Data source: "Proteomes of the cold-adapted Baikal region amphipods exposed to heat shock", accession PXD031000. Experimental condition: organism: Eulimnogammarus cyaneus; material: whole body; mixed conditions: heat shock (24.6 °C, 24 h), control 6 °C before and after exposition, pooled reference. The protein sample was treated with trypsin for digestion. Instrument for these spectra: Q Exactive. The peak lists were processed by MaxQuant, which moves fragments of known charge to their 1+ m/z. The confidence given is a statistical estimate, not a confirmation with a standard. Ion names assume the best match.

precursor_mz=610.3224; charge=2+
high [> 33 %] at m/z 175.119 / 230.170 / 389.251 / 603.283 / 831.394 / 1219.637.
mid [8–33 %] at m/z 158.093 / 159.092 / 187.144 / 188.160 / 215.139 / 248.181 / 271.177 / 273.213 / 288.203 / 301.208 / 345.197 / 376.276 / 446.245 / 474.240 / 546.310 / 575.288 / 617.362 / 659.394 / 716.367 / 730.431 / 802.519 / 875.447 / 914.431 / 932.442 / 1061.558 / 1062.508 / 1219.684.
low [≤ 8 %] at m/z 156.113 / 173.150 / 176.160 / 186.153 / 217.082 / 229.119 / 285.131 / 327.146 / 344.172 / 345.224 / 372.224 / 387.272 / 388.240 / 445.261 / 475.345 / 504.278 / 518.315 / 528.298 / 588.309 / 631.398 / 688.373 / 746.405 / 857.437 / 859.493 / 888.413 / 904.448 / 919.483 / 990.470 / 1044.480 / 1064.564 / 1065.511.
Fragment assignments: 175.119 is y1 +R | 288.203 is y2 +L | 389.251 is y3 +T | 504.278 is y4 +D | 617.362 is y5 +I | 746.405 is y6 +E | 875.447 is y7 +E | 345.197 is b1 +(tmt)-D | 474.240 is b2 +E | 603.283 is b3 +E | 716.367 is b4 +I | 831.394 is b5 +D | 932.442 is b6 +T | 158.093 is y1-NH3 | 271.177 is y2-NH3 | 372.224 is y3-NH3 | 857.437 is y7-H2O | 914.431 is b6-H2O | 446.245 is a2 | 575.288 is a3 | 688.373 is a4 | 904.448 is a6 | 1219.637 is precursor | 187.144 is internal TL-CO | 215.139 is internal TL | 217.082 is internal DT | 229.119 is internal ID | 230.170 is cleaved tag
Call: (tmt)-DEEIDTLR 75%